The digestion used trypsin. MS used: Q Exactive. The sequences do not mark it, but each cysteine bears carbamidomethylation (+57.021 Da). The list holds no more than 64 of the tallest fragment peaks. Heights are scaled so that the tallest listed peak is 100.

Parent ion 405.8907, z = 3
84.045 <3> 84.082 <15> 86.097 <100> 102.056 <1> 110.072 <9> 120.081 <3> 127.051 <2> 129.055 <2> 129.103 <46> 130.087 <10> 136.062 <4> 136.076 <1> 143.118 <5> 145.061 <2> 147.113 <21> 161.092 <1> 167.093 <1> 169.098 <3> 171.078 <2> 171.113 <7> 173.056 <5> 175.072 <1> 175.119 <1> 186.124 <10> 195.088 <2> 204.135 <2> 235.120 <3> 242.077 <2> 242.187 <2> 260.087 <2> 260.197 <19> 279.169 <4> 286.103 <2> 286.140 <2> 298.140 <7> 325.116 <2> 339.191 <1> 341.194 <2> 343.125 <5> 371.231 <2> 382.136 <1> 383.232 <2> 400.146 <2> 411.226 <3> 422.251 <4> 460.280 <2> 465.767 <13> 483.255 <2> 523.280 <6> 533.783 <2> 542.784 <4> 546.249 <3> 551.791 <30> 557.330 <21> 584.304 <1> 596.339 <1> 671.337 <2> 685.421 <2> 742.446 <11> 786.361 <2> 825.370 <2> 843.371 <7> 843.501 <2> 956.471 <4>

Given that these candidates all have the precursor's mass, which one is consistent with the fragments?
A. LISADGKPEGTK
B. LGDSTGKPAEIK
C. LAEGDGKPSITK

B: LGDSTGKPAEIK. Count the b and y ions that match: 2 for A, 15 for B and 3 for C.

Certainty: very high
Assignments: 86.097 = imm. L/I, 129.103 = y1-H2O, 551.791 = y11²⁺, 557.330 = y5, 147.113 = y1, 260.197 = y2, 84.082 = imm. K-NH3, 465.767 = y9²⁺, 742.446 = y7, 130.087 = y1-NH3, 186.124 = int GK, 298.140 = int PAE, 171.113 = b2, 523.280 = y10²⁺, 173.056 = int GD, 143.118 = a2, 542.784 = y11-H2O²⁺, 422.251 = y8²⁺, 956.471 = b10, 279.169 = y5²⁺, 411.226 = int PAEI, 169.098 = int PA, 84.045 = imm. E-H2O, 242.187 = y2-H2O, 260.087 = int GDS, 685.421 = y6, 242.077 = int GDS-H2O, 286.140 = b3, 460.280 = y4, 145.061 = int GD-CO, 371.231 = y3-H2O, 843.501 = y8, 102.056 = imm. E